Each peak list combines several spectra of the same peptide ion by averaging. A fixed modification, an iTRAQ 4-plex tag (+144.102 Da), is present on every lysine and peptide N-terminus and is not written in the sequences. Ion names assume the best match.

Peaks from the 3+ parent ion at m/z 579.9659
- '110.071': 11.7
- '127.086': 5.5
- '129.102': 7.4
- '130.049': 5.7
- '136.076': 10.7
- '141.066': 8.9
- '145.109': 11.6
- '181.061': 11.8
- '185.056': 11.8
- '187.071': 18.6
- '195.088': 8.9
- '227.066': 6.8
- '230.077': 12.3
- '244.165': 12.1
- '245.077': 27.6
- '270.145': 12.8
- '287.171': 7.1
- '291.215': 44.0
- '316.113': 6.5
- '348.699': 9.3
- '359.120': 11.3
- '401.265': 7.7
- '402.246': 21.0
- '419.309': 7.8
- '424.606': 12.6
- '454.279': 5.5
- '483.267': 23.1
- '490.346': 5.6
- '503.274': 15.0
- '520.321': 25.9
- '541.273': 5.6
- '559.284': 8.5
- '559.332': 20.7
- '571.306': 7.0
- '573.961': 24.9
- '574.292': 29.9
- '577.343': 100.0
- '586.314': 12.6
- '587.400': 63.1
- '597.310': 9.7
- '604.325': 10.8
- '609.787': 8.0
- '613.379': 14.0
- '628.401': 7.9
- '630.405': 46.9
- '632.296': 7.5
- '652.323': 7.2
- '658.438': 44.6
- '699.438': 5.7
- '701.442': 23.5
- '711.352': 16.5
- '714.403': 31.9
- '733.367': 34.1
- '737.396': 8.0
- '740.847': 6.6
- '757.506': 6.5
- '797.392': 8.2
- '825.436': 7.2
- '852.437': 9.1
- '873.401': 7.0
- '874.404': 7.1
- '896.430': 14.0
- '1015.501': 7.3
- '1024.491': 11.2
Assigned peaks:
291.215 y_1 +K
520.321 y_3 +TQ
577.343 y_4 +G
714.403 y_5 +H
740.847 y_11++
503.274 b_3 +IMN
604.325 b_4 +T
733.367 b_5 +E
896.430 b_6 +Y
1024.491 b_7 +Q
609.787 b_9++ +HG
401.265 y_2-H2O
402.246 y_2-NH3
559.332 y_4-H2O
348.699 y_5-H2O++
825.436 y_6-NH3
586.314 b_4-H2O
573.961 precursor-H2O+++
574.292 precursor-NH3+++
195.088 int(HG)
110.071 immonium H
136.076 immonium Y
145.109 tag ion
Peptide matches: {"IMNTEYQHGTQK": 0.99}
Modified residues: only the fixed ones | Theoretical neutral mass: 1736.8759 Da | Share of listed intensity explained: 47%

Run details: The sample was obtained from Plasmodium falciparum. The fragments were produced by HCD.